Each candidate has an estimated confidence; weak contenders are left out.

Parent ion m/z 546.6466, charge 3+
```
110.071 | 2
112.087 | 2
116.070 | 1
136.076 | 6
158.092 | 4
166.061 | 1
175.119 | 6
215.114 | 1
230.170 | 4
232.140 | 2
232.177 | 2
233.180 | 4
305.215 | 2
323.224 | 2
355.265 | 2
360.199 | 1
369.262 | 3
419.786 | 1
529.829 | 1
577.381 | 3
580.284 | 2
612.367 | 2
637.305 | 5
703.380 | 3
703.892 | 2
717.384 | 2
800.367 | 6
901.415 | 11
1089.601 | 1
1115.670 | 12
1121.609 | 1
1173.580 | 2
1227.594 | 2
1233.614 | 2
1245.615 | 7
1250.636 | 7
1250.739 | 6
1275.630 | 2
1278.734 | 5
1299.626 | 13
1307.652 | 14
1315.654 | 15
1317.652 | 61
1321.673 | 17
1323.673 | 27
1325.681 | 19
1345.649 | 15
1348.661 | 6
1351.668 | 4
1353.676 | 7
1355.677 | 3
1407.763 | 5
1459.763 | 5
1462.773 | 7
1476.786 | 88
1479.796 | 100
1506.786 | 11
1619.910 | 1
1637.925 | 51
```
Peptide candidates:
  (tmtpro)-K(tmtpro)TYGGYQGR (90%)
Formula: C61[13C]14H118N16[15N]4O20; Monoisotopic mass: 1636.9182 Da; Precursor error: -0.2 ppm; Intensity explained: 21%; Bond coverage: 8 of 8; Source protein: Hyaluronan and proteoglycan link protein 1 (Hapln1, P03994); Protein's organism: Rattus norvegicus; Observed mass: 1636.918 Da; Residues whose order the peaks leave open: none
Ions assigned:
y1: 175.119
y2: 232.140
y3: 360.199
y5: 580.284
y6: 637.305
y7: 800.367
y8: 901.415
b1++: 369.262
b2++: 419.786
b4++: 529.829
b5: 1115.670
b6: 1278.734
y1-NH3: 158.092
y2-NH3: 215.114
a6: 1250.739
parent: 1637.925
R-NH3 immonium: 112.087
Y immonium: 136.076
cleaved tag: 305.215

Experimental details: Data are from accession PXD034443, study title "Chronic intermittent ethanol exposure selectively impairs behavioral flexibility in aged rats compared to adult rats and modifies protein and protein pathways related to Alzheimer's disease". This sample is of Rattus norvegicus origin. Conditions of this sample: material: hippocampus; time: aged (70 weeks old at start); tmt mix: ethanol gavage and water gavage rats; fraction: 14. Cleaved with trypsin. The instrument used was Q Exactive HF.